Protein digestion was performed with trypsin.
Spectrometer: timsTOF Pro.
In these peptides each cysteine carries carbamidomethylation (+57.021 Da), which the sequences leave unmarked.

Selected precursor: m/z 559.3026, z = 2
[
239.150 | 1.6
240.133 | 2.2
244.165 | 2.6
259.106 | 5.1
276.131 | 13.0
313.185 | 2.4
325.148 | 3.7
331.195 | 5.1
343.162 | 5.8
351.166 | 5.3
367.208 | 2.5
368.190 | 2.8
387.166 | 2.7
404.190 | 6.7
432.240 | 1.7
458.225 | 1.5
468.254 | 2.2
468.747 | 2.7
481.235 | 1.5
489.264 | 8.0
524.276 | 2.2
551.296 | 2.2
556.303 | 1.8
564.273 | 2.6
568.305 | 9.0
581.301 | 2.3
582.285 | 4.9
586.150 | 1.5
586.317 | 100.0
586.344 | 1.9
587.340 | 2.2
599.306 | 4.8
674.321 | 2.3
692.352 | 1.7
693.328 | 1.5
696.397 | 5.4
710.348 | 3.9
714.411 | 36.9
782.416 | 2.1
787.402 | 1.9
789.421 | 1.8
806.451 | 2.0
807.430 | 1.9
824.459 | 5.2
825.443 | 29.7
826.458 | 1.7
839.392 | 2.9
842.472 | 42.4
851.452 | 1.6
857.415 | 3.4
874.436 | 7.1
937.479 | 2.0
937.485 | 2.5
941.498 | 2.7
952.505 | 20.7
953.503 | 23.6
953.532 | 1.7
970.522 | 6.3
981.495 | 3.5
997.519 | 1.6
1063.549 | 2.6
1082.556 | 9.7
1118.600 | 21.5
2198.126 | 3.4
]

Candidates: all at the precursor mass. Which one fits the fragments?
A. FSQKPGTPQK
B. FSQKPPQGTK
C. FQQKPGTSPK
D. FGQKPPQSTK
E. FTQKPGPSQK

Answer: C

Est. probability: 0.99
Fragment annotation:
* 244.17 = y2
* 259.11 = b2-17
* 276.13 = b2
* 313.19 = y3-18
* 331.20 = y3
* 387.17 = b3-17
* 404.19 = b3
* 432.24 = y4
* 489.26 = y5
* 568.31 = y6-18
* 586.32 = y6
* 696.40 = y7-18
* 714.41 = y7
* 787.40 = b7
* 824.46 = y8-18
* 825.44 = y8-17
* 842.47 = y8
* 857.42 = b8-17
* 874.44 = b8
* 952.51 = y9-18
* 953.50 = y9-17
* 970.52 = y9